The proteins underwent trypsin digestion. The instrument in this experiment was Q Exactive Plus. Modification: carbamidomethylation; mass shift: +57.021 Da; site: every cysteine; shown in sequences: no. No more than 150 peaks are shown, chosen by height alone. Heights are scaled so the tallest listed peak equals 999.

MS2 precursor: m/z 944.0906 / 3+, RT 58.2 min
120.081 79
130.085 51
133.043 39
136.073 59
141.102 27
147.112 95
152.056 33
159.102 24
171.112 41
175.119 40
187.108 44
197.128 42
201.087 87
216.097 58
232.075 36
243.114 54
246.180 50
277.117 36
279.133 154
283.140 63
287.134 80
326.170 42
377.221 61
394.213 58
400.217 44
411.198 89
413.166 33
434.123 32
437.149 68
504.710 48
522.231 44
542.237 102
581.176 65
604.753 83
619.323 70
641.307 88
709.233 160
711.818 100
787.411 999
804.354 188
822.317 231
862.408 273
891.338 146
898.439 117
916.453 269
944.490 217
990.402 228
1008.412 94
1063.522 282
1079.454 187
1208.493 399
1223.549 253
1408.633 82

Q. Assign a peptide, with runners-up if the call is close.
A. AY[Phospho]HEQLSVAEITNACFEPANQMVK, probability 99%

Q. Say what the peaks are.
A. 787.411 (y(7)), 1208.493 (b(10)), 1063.522 (y(9)), 916.453 (y(8)), 1223.549 (y(10)), 822.317 (b(6)), 990.402 (b(8)-H2O), 804.354 (b(14) 2+), 1079.454 (b(9)), 709.233 (b(5)), 891.338 (b(7)-H2O), 898.439 (y(8)-H2O), 542.237 (internal PANQM), 711.818 (b(12) 2+), 147.112 (y(1)), 1008.412 (b(8)), 411.198 (internal PANQ), 641.307 (internal PANQMV), 201.087 (internal AE), 604.753 (b(10) 2+), 1408.633 (y(12)), 287.134 (internal TNA), 120.081 (imm(F)), 619.323 (y(5)), 437.149 (internal CFE), 581.176 (b(4)), 283.140 (internal PAN), 377.221 (y(3)), 136.073 (imm(Y)), 394.213 (y(7) 2+), 216.097 (internal TN), 130.085 (y(1)-NH3), 246.180 (y(2)), 504.710 (b(8) 2+), 400.217 (internal ITNA), 187.108 (internal SV), 171.112 (internal VA), 133.043 (imm(C(cam))), 232.075 (internal AC), 277.117 (internal FE), 434.123 (b(3)-H2O)